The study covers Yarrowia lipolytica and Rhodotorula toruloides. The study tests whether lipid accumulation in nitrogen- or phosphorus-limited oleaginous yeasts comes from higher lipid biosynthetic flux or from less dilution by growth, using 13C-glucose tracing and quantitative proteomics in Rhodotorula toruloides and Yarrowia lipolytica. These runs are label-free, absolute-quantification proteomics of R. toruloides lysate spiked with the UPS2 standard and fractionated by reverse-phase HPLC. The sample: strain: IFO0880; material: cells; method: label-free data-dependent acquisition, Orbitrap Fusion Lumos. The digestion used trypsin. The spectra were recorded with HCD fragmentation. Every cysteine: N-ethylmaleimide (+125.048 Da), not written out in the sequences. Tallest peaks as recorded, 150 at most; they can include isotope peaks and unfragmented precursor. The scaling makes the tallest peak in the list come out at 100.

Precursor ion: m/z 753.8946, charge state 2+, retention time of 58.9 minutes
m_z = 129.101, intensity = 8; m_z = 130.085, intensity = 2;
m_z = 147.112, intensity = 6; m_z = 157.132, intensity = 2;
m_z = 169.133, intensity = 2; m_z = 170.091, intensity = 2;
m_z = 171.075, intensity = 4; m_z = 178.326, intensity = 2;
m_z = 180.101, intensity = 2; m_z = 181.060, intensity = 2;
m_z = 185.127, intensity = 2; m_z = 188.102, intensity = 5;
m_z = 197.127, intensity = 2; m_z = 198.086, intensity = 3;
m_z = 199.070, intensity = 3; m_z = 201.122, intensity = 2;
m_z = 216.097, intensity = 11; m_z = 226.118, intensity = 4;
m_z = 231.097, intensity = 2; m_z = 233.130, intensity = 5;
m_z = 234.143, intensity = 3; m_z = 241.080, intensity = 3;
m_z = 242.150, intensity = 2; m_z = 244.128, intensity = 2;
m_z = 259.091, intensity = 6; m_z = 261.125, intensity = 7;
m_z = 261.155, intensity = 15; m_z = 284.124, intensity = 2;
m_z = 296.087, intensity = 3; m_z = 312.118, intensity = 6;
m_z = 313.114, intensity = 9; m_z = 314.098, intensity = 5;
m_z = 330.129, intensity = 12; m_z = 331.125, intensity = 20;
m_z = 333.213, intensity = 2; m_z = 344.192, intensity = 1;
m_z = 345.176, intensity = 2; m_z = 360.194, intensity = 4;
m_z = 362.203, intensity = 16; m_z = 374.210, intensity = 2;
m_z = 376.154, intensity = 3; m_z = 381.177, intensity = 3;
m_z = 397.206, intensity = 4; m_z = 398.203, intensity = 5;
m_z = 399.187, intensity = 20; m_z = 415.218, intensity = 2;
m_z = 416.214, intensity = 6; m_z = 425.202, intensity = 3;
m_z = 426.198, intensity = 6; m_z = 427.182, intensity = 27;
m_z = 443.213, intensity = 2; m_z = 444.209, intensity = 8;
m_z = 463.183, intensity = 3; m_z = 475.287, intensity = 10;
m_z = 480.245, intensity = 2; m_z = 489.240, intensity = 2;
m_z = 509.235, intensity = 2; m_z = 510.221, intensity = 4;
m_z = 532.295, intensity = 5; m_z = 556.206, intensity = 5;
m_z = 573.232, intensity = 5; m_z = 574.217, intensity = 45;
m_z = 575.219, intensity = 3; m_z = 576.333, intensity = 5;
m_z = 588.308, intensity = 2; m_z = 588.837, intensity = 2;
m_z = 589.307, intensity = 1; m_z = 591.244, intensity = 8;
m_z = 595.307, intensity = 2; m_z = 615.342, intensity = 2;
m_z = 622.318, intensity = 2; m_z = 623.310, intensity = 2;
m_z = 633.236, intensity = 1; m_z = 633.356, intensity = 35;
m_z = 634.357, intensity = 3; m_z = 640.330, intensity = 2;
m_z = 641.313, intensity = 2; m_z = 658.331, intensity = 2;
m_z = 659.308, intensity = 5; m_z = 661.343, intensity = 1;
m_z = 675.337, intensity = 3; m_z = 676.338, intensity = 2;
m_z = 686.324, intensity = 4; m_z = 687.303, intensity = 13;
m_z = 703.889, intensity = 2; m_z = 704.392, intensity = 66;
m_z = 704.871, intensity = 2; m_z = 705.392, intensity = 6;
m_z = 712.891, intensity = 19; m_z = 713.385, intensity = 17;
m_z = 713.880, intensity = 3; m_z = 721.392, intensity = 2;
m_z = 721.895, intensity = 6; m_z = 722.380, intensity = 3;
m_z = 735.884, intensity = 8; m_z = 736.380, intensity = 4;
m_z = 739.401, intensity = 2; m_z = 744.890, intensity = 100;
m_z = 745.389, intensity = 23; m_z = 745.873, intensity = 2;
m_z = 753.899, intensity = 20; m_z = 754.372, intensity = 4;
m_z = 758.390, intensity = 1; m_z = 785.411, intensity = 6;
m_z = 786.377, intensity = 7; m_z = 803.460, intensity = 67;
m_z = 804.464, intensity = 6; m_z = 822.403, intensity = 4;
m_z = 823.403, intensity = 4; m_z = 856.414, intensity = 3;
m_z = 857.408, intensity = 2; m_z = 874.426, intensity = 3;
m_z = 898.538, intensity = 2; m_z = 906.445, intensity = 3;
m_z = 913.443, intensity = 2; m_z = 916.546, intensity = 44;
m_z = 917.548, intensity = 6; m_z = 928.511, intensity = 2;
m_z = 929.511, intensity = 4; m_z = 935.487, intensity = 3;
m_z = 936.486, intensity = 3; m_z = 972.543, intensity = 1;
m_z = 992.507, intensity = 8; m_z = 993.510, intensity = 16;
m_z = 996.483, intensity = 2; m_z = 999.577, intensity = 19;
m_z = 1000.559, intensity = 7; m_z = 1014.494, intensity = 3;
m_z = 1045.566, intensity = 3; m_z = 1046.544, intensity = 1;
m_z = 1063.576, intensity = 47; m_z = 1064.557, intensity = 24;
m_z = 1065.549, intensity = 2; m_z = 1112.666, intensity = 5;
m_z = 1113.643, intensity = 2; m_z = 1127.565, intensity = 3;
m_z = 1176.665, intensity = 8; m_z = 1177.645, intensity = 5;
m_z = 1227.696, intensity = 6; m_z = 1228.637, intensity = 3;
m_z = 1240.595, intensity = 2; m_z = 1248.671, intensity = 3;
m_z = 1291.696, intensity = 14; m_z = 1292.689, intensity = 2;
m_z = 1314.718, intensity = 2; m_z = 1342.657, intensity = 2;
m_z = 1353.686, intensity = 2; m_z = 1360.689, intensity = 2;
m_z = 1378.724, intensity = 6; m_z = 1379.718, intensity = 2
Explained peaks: y1 +K at 147.112, y2 +N at 261.155, y3 +T at 362.203, y4 +L at 475.287, y5 +T at 576.333, y6 +G at 633.356, y7 +A at 704.392, y8 +V at 803.460, y9 +I at 916.546, y10 +M(ox) at 1063.576, y10^2 at 532.295, y11 +I at 1176.665, y11^2 at 588.837, y12 +D at 1291.696, y13 +S at 1378.724, b2 +QS at 216.097, b3 +D at 331.125, b4 +I at 444.209, b5 +M(ox) at 591.244, b8 +IVA at 874.426, b13 at 1360.689, y1-18 at 129.101, y1-17 at 130.085, y2-17 at 244.128, y3-18 at 344.192, y3-17 at 345.176, y6-18 at 615.342, y9-18 at 898.538, y10-64 at 999.577, y10-18 at 1045.566, y10-17 at 1046.544, y11-64 at 1112.666, y12-64 at 1227.696, y13-64 at 1314.718, b2-18 at 198.086, b2-17 at 199.070, b3-18 at 313.114, b3-17 at 314.098, b4-18 at 426.198, b4-17 at 427.182, b5-18 at 573.232, b5-17 at 574.217, b6-64 at 640.330, b6-18 at 686.324, b6-17 at 687.303, b7-64 at 739.401, b7-17 at 786.377, b8-18 at 856.414, b9-18 at 913.443, b10-18 at 1014.494, b11-18 at 1127.565, b13-18 at 1342.657, a2 at 188.102, a4 at 416.214, precursor-64^2 at 721.895, precursor-18^2 at 744.890, precursor^2 at 753.899, internal IM(ox)-28 at 233.130, internal IM(ox) at 261.125, internal M(ox)IV at 360.194, internal IM(ox)I at 374.210, internal DIM(ox) at 376.154, internal SDIM(ox) at 463.183, internal DIM(ox)I at 489.240, b5-17 M+1 at 575.219, y6 M+1 at 634.357, y7 M+1 at 705.392, precursor-18^2 M+1 at 745.389, y8 M+1 at 804.464, y9 M+1 at 917.548, y12 M+1 at 1292.689, y13 M+1 at 1379.718
Putative peptide: QSDIM(ox)IVAGTLTNK
Estimated probability: 99%
Alternative assignments: none close
PTMs: oxidation on M5; Precursor mass error: -0.9 ppm; Explained intensity: 72%; Measured neutral mass: 1505.775 Da; Stretches of unproven order: none
Probable second peptide in the scan: EEAIAGLNDIM(ox)VSK (2+, m/z 753.38): y2 at 234.143, b2 at 259.091, b3 at 330.129, y3 at 333.213, b4 at 443.213, y4 at 480.245, y7 at 822.403, y8 at 935.487, y9 at 992.507